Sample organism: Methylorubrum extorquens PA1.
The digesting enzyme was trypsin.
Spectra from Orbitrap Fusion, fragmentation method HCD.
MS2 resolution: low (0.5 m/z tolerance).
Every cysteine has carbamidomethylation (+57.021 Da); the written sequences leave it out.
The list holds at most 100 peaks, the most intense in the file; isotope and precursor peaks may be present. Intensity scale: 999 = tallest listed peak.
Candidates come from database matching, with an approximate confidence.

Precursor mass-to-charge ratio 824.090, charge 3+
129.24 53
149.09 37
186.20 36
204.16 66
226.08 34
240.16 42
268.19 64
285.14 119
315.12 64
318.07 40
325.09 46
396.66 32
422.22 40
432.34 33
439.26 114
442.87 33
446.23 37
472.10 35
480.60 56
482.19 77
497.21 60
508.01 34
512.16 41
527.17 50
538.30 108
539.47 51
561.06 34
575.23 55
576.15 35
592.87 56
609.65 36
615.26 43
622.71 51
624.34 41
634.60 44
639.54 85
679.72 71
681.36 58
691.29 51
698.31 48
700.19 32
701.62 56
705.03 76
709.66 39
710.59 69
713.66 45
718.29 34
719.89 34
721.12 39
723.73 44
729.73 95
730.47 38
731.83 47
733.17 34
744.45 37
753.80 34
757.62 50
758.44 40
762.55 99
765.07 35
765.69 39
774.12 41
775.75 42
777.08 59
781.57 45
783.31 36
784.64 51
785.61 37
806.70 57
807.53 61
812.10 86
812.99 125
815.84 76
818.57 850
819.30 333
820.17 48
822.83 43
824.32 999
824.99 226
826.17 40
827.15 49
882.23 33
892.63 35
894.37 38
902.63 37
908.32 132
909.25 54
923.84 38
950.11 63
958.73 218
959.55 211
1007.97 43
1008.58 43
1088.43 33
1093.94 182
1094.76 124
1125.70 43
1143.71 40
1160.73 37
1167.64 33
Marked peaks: 958.73 (y18++), 1093.94 (y21++), 908.32 (y17++), 285.14 (b3+), 439.26 (b5-NH3+), 538.30 (b6-NH3+), 762.55 (y22+++), 729.73 (y21+++), 639.54 (y18+++), 710.59 (y20+++), 204.16 (y2+), 575.23 (y5+), 539.47 (b6-NH3+ 13C), 446.23 (y4+), 902.63 (y8+)
Proposed sequence: QGVGNVTGNDKLQAEGKAQELEGK
Confidence: near certain, 99%
Explained intensity: 19%
Cleavages seen: 9 of 23
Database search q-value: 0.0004
Source protein: CsbD family protein (BK022_12065, A0A1S1P5K7)
Position in protein: 21-44
Taxon: Methylorubrum extorquens
Observed mass: 2469.248 Da
Order taken from the database: Q1-G2, N5-V6, G8-G16, K17-Q19, L21-E22, G23-K24